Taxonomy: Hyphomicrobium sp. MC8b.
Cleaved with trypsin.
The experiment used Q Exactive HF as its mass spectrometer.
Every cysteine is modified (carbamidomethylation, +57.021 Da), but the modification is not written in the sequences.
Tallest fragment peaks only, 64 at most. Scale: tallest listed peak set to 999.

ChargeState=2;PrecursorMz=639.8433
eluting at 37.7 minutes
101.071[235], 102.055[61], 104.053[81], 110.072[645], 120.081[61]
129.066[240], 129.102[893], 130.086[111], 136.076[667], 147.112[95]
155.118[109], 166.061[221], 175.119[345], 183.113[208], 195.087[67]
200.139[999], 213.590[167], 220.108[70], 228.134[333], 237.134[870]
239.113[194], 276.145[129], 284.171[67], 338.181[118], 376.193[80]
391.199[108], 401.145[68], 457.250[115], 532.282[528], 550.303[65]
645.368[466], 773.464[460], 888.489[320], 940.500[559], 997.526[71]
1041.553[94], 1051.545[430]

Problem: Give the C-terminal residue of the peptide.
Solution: Arginine, symbol R.

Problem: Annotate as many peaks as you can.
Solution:
175.119 y1
376.193 y3
532.282 y5
645.368 y6
773.464 y7
888.489 y8
1051.545 y9
228.134 b2
391.199 b3
457.250 y4-H2O
200.139 a2
136.076 immonium Y

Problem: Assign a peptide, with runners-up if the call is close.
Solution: NLYDKLGVSNR
Chance of being right: 99%

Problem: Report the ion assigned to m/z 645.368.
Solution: m/z 645.368: y6, the last 6 residues (LGVSNR), charge 1+.

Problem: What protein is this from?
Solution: Two component transcriptional regulator, LuxR family (SAMN04488557_3115, A0A1I7NRV3, Hyphomicrobium facile), residues 181 to 191; number of other genes with the same peptide: 1.

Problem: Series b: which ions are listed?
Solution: b2 and b3.